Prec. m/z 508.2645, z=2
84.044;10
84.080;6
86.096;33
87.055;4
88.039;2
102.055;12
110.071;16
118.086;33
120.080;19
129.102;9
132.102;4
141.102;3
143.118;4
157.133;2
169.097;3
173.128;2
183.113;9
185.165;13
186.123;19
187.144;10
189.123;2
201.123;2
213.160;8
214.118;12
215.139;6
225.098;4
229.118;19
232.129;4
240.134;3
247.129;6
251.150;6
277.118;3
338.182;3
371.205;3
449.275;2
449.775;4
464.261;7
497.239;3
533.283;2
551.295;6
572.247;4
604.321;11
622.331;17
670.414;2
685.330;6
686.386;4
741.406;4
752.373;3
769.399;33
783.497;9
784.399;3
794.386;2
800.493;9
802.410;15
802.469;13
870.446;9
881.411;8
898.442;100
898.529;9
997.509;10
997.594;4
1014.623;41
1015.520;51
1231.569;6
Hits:
1. NVLHSAFEV - very strong
Monoisotopic mass: 1014.5134 Da | Precursor mass error: +1.0 ppm | Intensity explained: 71% | Organism: Homo sapiens | Neutral mass: 1014.514 Da
Fragment ions:
- 118.086: y1
- 247.129: y2
- 802.410: y7
- 214.118: b2
- 464.261: b4
- 551.295: b5
- 622.331: b6
- 769.399: b7
- 898.442: b8
- 229.118: y2-18
- 784.399: y7-18
- 533.283: b5-18
- 604.321: b6-18
- 752.373: b7-17
- 881.411: b8-17
- 87.055: a1
- 186.123: a2
- 741.406: a7
- 870.446: a8
- 1015.520: precursor
- 185.165: internal VL-28
- 213.160: internal VL
- 225.098: internal HS
- 251.150: internal LH
- 277.118: internal FE
- 338.182: internal LHS
- 84.044: Imm-E-18
- 86.096: Imm-L/I
- 102.055: Imm-E
- 110.071: Imm-H
- 120.080: Imm-F

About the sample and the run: Material from Homo sapiens was analysed. The study characterises the HLA class I immunopeptidome of an Ewing sarcoma cell line expressing HLA-A*02:01 to find presented epitopes of the tumour-associated antigen LOXHD1. Cells were analysed before and after interferon gamma exposure, and the eluted peptides were fractionated into pools before LC-MS. Recorded for this sample: run type: fraction series; strain: SK-N-MC expressing HLA-A*02:01; material: cells; health: Ewing sarcoma; treatment: untreated; extract: HLA class I peptides (bb7.2 immunoprecipitation); fraction: 3. Measurement was carried out with no protease digestion. Source instrument: Orbitrap Fusion.